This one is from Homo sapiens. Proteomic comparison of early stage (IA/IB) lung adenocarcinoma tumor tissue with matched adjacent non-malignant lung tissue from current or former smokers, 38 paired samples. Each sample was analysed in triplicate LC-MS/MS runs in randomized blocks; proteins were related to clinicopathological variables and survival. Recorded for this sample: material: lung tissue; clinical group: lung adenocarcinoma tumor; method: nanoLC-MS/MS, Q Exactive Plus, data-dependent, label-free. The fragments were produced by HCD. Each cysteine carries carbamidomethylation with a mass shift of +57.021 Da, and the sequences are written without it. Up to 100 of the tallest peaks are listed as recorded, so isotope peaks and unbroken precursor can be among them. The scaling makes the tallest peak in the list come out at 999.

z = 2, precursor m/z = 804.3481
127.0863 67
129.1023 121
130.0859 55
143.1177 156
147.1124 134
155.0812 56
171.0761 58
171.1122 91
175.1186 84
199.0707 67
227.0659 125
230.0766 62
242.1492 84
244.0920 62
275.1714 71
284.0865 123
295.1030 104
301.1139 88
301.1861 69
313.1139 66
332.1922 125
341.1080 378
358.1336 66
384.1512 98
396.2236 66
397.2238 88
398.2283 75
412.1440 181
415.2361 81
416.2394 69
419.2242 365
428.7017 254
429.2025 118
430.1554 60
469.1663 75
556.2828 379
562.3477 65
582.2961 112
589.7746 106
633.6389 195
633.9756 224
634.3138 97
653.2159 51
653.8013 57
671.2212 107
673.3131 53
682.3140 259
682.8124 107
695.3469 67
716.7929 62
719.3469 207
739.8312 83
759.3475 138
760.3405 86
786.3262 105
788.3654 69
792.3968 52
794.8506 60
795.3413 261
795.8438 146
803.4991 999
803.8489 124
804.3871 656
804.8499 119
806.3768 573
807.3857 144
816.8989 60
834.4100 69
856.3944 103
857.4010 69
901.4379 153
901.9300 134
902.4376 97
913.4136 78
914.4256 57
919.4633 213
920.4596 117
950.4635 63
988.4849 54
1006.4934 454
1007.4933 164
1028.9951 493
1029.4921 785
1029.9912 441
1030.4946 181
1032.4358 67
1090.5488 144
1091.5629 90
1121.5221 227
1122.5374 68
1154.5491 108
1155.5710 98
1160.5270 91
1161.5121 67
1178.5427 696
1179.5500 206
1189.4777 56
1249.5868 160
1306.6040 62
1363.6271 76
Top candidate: EDGGAGDSLSYHSGQK
Confidence: 99%
PTMs: none
Molecular formula: C65H98N20O28
Calculated mass: 1606.6859 Da
From protein: Microfibril-associated glycoprotein 4 (MFAP4, P55083)
Precursor neutral mass: 1606.682 Da
Explained peaks: {"1178.5427": "y(11)", "806.3768": "y(7)", "1006.4934": "y(9)", "556.2828": "y(5)", "341.1080": "b(4)-H2O", "419.2242": "y(4)", "795.3413": "precursor-H2O++", "682.3140": "y(14)++", "1121.5221": "y(10)", "919.4633": "y(8)", "719.3469": "y(6)", "1179.5500": "y(11) isotope", "412.1440": "b(5)-H2O", "1007.4933": "y(9) isotope", "1249.5868": "y(12)", "795.8438": "precursor-H2O++ isotope", "807.3857": "y(7) isotope", "147.1124": "y(1)", "227.0659": "b(2)-H2O", "332.1922": "y(3)", "284.0865": "b(3)-H2O", "129.1023": "y(1)-H2O", "920.4596": "y(8) isotope", "682.8124": "y(14)++ isotope", "671.2212": "b(8)-H2O", "589.7746": "y(11)++", "1160.5270": "y(11)-H2O", "301.1139": "int(DGGA)", "739.8312": "y(15)++", "1363.6271": "y(14)", "469.1663": "b(6)-H2O", "275.1714": "y(2)", "788.3654": "y(7)-H2O", "1161.5121": "y(11)-NH3", "230.0766": "int(DGG)", "1306.6040": "y(13)", "244.0920": "int(AGD)", "430.1554": "b(5)", "653.8013": "y(13)++", "1189.4777": "b(12)", "130.0859": "y(1)-NH3", "988.4849": "y(9)-H2O", "673.3131": "y(14)-H2O++"}